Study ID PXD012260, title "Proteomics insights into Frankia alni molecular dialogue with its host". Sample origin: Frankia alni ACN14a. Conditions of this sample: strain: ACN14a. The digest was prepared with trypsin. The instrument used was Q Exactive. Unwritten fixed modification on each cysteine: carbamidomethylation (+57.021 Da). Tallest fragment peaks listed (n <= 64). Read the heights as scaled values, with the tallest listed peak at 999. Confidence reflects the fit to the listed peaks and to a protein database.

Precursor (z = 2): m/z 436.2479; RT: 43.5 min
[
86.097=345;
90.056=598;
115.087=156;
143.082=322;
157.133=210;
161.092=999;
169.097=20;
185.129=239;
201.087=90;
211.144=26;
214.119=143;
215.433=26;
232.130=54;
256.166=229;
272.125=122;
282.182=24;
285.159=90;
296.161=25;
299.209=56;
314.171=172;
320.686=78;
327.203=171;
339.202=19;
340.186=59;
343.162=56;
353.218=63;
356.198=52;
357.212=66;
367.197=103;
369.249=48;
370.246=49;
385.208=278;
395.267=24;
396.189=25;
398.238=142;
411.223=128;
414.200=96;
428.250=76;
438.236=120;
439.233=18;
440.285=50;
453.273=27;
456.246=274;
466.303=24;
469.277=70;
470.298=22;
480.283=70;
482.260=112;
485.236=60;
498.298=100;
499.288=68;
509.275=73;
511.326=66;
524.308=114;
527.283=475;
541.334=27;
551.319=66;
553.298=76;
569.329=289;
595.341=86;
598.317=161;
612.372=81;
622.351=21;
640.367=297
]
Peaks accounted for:
m/z 90.056: y1
m/z 161.092: y2
m/z 232.130: y3
m/z 185.129: b2
m/z 256.166: b3
m/z 385.208: b4
m/z 498.298: b5
m/z 569.329: b6
m/z 640.367: b7
m/z 143.082: y2-H2O
m/z 214.119: y3-H2O
m/z 285.159: y4-H2O
m/z 598.317: y7-H2O
m/z 367.197: b4-H2O
m/z 480.283: b5-H2O
m/z 551.319: b6-H2O
m/z 622.351: b7-H2O
m/z 157.133: a2
m/z 357.212: a4
m/z 470.298: a5
m/z 541.334: a6
m/z 612.372: a7
m/z 201.087: int. AE
m/z 272.125: int. AAE
m/z 296.161: int. AEL-H2O
m/z 314.171: int. AEL
m/z 327.203: int. LAAA
m/z 86.097: Imm-L/I
Proposed peptides:
1. LAAELAAAAA (prob. 99%)
Mods: none
Elemental formula: C38H66N10O13
Theoretical neutral mass: 870.4811 Da
Precursor mass error: +0.2 ppm
Intensity explained: 65%
Bond coverage: 8 of 9
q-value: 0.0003